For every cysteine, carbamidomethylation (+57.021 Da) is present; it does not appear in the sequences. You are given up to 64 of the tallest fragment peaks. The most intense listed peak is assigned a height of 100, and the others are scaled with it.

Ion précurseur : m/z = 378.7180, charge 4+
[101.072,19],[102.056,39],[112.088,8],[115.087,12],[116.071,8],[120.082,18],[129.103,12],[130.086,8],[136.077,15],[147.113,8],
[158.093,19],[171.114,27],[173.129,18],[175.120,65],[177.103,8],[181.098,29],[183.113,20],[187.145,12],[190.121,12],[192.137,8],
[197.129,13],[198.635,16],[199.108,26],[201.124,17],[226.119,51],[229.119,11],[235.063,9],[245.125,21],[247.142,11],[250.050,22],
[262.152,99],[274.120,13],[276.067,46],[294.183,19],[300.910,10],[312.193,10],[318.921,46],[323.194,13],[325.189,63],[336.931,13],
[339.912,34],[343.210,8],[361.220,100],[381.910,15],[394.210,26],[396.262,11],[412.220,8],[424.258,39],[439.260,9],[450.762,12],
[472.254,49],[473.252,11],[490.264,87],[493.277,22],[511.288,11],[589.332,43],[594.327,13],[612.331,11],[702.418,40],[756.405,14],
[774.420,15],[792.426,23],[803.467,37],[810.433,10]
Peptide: VPQVSTPTLVEVSR [95%]
PTMs: none; Formula: C66H114N18O22; Monoisotopic mass: 1510.8355 Da; Bond coverage: 12 of 13; Protein match: Albumin (ALB, P02768); Species: Homo sapiens; Measured neutral mass: 1510.843 Da
Labelled peaks:
y1 175.12
y2 262.15
y3 361.22
y4 490.26
y5 589.33
y6 702.42
y7 803.47
y8^2 450.76
b2 197.13
b3 325.19
b4 424.26
b5 511.29
b6 612.33
b8 810.43
y1-NH3 158.09
y2-NH3 245.13
y3-H2O 343.21
y4-H2O 472.25
b5-H2O 493.28
b8-H2O 792.43
a4 396.26
int(TP-CO) 171.11
int(TP-H2O) 181.10
int(TP) 199.11
int(VE-CO) 201.12
int(PQ) 226.12
int(VE) 229.12
int(PTL-H2O) 294.18
int(PTL) 312.19
int(PQVS) 412.22
immonium Q 101.07
immonium E 102.06
immonium R-NH3 112.09

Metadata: The specimen is from Homo sapiens. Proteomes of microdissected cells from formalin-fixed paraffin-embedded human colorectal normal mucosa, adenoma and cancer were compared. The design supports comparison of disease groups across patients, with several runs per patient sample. The sample: material: colorectal tissue, microdissected cells (FFPE); clinical group: adenoma. Proteins were digested with trypsin. Ion dissociation was performed by HCD.